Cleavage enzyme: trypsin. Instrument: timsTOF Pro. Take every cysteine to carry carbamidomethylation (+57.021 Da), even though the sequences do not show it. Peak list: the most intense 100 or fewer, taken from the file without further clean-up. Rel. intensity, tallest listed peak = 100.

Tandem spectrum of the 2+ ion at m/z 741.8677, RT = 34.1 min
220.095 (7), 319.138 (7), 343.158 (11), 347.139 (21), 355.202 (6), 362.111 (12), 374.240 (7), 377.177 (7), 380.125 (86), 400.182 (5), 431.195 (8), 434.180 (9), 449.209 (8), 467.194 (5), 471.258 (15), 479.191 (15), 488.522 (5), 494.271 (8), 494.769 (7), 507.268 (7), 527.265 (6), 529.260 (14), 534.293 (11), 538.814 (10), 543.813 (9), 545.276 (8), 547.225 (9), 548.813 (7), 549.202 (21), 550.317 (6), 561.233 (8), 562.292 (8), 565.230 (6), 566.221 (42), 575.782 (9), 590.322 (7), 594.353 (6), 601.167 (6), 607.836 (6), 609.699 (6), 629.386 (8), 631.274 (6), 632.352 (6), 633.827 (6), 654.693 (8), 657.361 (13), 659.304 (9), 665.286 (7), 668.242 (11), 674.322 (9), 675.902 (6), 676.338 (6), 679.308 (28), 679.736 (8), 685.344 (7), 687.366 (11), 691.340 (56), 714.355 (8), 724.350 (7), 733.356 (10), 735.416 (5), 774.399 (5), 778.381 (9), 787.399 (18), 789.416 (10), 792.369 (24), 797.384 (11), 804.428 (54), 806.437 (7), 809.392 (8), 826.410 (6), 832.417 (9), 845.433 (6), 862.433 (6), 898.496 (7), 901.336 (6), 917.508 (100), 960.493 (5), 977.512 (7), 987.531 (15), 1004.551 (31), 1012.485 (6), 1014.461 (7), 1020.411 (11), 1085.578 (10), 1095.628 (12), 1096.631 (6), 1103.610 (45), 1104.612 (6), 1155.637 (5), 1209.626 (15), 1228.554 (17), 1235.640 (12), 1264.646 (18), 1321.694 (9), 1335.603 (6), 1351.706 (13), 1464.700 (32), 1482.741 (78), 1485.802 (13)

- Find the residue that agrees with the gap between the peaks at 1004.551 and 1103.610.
  The gap amounts to 99.059; the matching residue is valine (V) at residue mass 99.068.

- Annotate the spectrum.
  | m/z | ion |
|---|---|
| 220.095 | y2 |
| 347.139 | int. SVC |
| 362.111 | y3-H2O |
| 380.125 | y3 |
| 471.258 | b4 |
| 479.191 | y4 |
| 494.271 | b9-NH3(2+) |
| 494.769 | b9-NH3(2+)+i |
| 549.202 | y5-NH3 |
| 566.221 | y5 |
| 674.322 | b6-NH3 |
| 679.308 | y6 |
| 691.340 | b6 |
| 733.356 | prec-NH3(2+) |
| 787.399 | b7-NH3 |
| 804.428 | b7 |
| 917.508 | b8 |
| 987.531 | b9-NH3 |
| 1004.551 | b9 |
| 1012.485 | y9 |
| 1103.610 | b10 |
| 1104.612 | b10+i |

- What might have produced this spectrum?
  LKNDGYLLSVCSN
Chance of being right: 99%

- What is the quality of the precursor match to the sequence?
  Calculated m/z 741.8665 implies an error of +1.6 ppm.